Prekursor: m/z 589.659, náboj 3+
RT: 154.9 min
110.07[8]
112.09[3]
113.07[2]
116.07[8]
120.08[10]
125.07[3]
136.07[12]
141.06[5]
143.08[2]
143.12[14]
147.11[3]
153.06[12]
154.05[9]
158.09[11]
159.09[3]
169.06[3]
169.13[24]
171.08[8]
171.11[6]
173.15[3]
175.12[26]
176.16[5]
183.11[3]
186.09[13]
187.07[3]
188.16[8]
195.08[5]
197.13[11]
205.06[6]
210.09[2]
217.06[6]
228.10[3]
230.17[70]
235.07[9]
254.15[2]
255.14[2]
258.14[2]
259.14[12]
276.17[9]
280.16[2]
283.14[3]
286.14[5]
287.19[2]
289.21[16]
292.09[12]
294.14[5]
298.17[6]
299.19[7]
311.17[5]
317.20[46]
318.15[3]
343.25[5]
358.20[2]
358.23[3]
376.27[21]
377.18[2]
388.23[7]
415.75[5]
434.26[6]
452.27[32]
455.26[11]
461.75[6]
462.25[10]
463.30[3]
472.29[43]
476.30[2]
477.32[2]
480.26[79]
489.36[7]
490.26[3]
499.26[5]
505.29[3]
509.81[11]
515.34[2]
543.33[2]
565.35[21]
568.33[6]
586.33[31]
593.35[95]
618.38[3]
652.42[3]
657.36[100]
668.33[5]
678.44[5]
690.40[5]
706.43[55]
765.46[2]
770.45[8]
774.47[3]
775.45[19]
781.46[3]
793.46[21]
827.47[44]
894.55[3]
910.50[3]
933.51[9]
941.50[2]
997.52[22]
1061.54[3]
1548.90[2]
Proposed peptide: (+229.16)-SYLLSM(+15.99)GIANPVTR (almost certain)
PTMs: a TMT 6/10/11-plex tag on the N-terminus and oxidation on M6 | Chemical formula: C75[13C]4H132N19[15N]O23S | Share of listed intensity explained: 78% | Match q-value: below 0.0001 | Measured neutral mass: 1765.955 Da
Peak identities:
m/z 175.12: y1
m/z 276.17: y2
m/z 472.29: y4
m/z 586.33: y5
m/z 657.36: y6
m/z 770.45: y7
m/z 827.47: y8
m/z 1061.54: y10
m/z 317.20: b1
m/z 480.26: b2
m/z 593.35: b3
m/z 706.43: b4
m/z 793.46: b5
m/z 997.52: b7
m/z 158.09: y1-NH3
m/z 259.14: y2-NH3
m/z 358.20: y3-NH3
m/z 455.26: y4-NH3
m/z 910.50: y9-CH4SO
m/z 462.25: b2-H2O
m/z 775.45: b5-H2O
m/z 289.21: a1
m/z 452.27: a2
m/z 565.35: a3
m/z 678.44: a4
m/z 568.33: prec-CH4SO+++
m/z 143.12: GI-CO internal
m/z 169.13: PV-CO internal
m/z 171.11: GI internal
m/z 186.09: AN internal
m/z 197.13: PV internal
m/z 205.06: M(+15.99)G internal
m/z 217.06: SM(+15.99)-H2O internal
m/z 235.07: SM(+15.99) internal
m/z 280.16: PVT-H2O internal
m/z 283.14: ANP internal
m/z 292.09: SM(+15.99)G internal
m/z 298.17: PVT internal
m/z 311.17: NPV internal
m/z 318.15: M(+15.99)GI internal
m/z 112.09: immonium R-NH3
m/z 136.07: immonium Y
m/z 230.17: whole tag

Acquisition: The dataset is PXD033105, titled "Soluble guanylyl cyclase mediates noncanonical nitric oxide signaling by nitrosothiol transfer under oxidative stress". The study's record names Mus musculus and Rattus norvegicus. Peptides were generated by digestion with trypsin. Data acquired on Q Exactive HF.